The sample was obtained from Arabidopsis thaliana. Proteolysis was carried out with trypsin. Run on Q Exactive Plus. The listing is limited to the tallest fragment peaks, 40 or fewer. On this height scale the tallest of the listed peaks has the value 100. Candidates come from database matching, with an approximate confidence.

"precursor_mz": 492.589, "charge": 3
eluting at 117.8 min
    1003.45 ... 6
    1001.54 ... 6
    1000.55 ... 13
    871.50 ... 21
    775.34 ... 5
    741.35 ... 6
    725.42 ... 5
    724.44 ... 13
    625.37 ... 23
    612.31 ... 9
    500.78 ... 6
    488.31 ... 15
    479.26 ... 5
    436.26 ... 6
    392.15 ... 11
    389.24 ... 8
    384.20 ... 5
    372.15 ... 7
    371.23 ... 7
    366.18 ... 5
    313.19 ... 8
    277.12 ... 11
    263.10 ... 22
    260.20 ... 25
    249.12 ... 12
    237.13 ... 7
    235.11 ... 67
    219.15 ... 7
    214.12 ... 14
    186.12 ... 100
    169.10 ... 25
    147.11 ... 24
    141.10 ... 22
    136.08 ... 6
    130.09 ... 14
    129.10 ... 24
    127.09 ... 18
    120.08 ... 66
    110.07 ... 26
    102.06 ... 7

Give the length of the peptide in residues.
It contains 12 residues.

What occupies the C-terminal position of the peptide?
Lysine, symbol K.

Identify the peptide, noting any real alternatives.
NVDFEFVHVELK 99%

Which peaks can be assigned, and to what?
186.12 a2+; 235.11 internal DF-CO; 120.08 immonium F; 110.07 immonium H; 260.20 y2+; 129.10 y1-H2O+; 147.11 y1+; 625.37 y5+; 263.10 internal DF; 871.50 y7+; 488.31 y4+; 214.12 b2+; 130.09 y1-NH3+; 724.44 y6+; 1000.55 y8+; 249.12 internal FE-CO; 392.15 internal DFE; 277.12 internal FE; 313.19 y5++; 389.24 y3+; 371.23 y3-H2O+; 102.06 immonium E; 237.13 internal VH; 436.26 y7++; 500.78 y8++; 384.20 internal FVH; 479.26 internal HVEL; 366.18 internal HVE

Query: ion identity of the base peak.
The ion a2+ accounts for m/z 186.12: the first 2 residues (NV), charge 1+, minus CO.

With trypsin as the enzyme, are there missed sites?
None were missed.

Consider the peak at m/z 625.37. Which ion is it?
The peak at m/z 625.37 is the ion y5+, which here means the last 5 residues (HVELK), charge 1+.

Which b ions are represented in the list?
b2.